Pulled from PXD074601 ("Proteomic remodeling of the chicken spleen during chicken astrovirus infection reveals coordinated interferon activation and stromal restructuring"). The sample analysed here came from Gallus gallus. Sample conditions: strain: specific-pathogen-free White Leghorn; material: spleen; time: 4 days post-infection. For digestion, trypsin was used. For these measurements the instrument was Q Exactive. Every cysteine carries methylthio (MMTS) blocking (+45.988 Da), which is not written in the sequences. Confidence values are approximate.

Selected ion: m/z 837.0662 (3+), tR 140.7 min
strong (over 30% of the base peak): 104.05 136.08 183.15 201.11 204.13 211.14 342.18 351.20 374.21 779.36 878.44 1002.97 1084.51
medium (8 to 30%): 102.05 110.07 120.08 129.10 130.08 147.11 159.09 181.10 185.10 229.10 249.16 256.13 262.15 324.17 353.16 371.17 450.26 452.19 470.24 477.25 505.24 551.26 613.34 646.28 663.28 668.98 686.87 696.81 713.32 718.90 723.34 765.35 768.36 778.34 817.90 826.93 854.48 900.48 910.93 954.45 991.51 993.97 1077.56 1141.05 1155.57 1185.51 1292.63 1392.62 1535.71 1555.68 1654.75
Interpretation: MPIYPSWVGADHADDLQYVFGK
Certainty: 0.99
Mods: none; Matched intensity: 70%; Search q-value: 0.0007; Source protein: Carboxylic ester hydrolase (CEL, A0A8V1ALS7); Location: 460-481; Protein's organism: Gallus gallus
Matched peaks:
- 204.13: y2
- 351.20: y3
- 450.26: y4
- 613.34: y5
- 854.48: y7
- 1084.51: y9
- 1155.57: y10
- 1292.63: y11
- 1535.71: y14
- 768.36: y14^2
- 817.90: y15^2
- 910.93: y16^2
- 954.45: y17^2
- 1002.97: y18^2
- 723.34: y19^3
- 1141.05: y20^2
- 229.10: b2
- 342.18: b3
- 505.24: b4
- 713.32: b13^2
- 993.97: y18-H2O^2
- 324.17: b3-H2O
- 201.11: a2
- 477.25: a4
- 183.15: int. PI-CO
- 211.14: int. PI
- 353.16: int. PSW-H2O
- 371.17: int. PSW
- 374.21: int. PIY
- 470.24: int. PSWV
- 104.05: M immonium
- 110.07: H immonium
- 120.08: F immonium
- 136.08: Y immonium
- 159.09: W immonium